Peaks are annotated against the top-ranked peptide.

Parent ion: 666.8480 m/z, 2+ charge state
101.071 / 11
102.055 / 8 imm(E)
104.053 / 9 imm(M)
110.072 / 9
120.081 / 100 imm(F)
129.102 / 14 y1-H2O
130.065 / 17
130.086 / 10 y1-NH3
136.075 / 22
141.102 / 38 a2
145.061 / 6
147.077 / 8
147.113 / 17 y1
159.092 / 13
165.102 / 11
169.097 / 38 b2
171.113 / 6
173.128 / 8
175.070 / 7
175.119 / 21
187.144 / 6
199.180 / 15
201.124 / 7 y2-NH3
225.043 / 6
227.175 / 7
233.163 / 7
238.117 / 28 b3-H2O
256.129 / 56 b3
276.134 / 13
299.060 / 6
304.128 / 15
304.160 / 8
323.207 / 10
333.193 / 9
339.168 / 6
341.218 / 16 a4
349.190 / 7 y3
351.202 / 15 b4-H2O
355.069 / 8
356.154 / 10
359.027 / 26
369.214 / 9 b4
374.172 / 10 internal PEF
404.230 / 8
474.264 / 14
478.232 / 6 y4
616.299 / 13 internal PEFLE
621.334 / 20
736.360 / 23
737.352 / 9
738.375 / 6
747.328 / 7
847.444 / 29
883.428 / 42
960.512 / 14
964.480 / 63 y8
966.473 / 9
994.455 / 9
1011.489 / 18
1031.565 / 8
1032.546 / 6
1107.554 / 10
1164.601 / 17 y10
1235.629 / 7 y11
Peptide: PASLPEFLEMAK
Est. probability: 0.99
Mass error: +1.4 ppm
Backbone bonds with an ion: 7 of 11
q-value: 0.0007
Order not fixed by the main ion series: P5-L8, M10-A11

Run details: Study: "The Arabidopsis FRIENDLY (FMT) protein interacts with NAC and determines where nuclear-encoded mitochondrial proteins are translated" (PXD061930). organism=Arabidopsis thaliana. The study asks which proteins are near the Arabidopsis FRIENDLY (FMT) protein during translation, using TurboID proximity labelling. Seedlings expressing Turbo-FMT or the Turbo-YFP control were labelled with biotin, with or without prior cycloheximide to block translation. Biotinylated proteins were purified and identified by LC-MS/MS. Sample details: material: seedlings; time: 8 days growth, 6 h biotin labelling; medium: liquid medium; extract: streptavidin-purified biotinylated proteins, on-bead trypsin digest. The digest was prepared with trypsin. Instrument = Q Exactive Plus.